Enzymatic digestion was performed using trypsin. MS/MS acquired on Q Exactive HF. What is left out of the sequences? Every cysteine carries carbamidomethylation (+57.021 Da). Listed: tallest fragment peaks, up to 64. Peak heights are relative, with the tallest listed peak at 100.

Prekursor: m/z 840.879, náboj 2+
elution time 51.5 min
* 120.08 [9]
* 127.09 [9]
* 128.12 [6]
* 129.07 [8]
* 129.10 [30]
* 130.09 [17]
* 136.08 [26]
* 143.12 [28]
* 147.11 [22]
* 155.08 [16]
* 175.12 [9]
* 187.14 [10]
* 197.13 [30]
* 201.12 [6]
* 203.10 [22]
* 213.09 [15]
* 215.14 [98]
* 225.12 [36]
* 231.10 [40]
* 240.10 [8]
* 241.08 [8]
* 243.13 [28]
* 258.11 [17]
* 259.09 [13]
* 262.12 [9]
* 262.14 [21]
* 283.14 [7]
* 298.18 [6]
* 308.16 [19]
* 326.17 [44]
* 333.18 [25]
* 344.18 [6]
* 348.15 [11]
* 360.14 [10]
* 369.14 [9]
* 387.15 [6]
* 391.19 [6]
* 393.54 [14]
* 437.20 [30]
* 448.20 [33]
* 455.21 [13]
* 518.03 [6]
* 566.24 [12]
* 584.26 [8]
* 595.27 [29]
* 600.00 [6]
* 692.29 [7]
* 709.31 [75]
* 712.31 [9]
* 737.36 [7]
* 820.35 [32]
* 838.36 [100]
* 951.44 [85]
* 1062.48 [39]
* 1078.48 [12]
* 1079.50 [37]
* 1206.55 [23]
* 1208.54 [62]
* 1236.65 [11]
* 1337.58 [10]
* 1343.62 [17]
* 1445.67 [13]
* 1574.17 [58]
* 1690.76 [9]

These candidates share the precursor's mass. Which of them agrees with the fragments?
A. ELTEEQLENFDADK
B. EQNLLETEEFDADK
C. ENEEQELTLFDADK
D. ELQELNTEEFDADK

Candidate A. b and y ions matched to peaks: 13 for A, 6 for B, 5 for C and 6 for D.

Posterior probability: 0.99
Identified fragments: 120.08: immonium F, 129.10: y1-H2O, 130.09: y1-NH3, 147.11: y1, 203.10: int. TE-CO, 213.09: int. TE-H2O, 215.14: a2, 225.12: b2-H2O, 231.10: int. TE, 240.10: int. EQ-H2O, 241.08: int. EE-H2O, 243.13: b2, 258.11: int. EQ, 259.09: int. EE, 262.12: int. NF, 262.14: y2, 326.17: b3-H2O, 333.18: y3, 344.18: b3, 360.14: int. TEE, 369.14: int. EEQ-H2O, 387.15: int. EEQ, 448.20: y4, 455.21: b4-H2O, 584.26: b5-H2O, 595.27: y5, 692.29: y6-NH3, 709.31: y6, 712.31: b6-H2O, 820.35: y7-H2O, 838.36: y7, 951.44: y8, 1062.48: y9-NH3, 1079.50: y9, 1208.54: y10, 1337.58: y11